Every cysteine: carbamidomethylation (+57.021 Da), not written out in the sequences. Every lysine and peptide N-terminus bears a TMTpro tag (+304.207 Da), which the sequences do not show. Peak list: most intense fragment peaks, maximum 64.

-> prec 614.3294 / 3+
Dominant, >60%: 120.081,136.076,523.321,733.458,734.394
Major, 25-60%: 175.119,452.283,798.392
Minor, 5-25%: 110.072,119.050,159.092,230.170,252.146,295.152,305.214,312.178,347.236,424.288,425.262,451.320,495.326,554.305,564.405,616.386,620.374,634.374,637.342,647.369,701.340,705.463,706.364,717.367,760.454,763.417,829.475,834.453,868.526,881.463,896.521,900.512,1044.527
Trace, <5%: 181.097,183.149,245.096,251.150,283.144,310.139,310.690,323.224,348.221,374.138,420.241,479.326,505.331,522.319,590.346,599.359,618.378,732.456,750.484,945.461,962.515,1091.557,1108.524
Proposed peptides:
#1 FAPLYFPM[Oxidation]ELHR (prob. 98%)
Monoisotopic mass: 1839.9667 Da; Precursor error: -0.2 ppm; Cleavages seen: 11 of 11; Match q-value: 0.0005; Organism: Homo sapiens; Cleavage: one end was not made by the enzyme; Residues the ladder does not order: none
Fragment matches:
110.072: imm H
120.081: imm F
136.076: imm Y
175.119: y1
245.096: PM[Oxidation] internal
251.150: LH internal
295.152: y2-NH3
305.214: tag ion
312.178: y2
374.138: PM[Oxidation]E internal
424.288: a1
425.262: y3
452.283: b1
495.326: a2
523.321: b2
554.305: y4
620.374: b3
637.342: y5-CH4SO
701.340: y5
705.463: a4
733.458: b4
734.394: y6-CH4SO
798.392: y6
868.526: a5
881.463: y7-CH4SO
896.521: b5
945.461: y7
1044.527: y8-CH4SO
1108.524: y8

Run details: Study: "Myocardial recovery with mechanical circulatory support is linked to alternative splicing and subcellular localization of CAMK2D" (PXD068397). organism=Homo sapiens. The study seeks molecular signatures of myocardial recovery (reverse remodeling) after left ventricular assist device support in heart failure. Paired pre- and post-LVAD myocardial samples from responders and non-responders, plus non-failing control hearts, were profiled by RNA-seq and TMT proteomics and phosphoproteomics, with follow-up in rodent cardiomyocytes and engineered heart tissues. The sample was digested using trypsin. MS instrument: Q Exactive HF-X. The peak lists were processed by MaxQuant, which moves fragments of known charge to their 1+ m/z.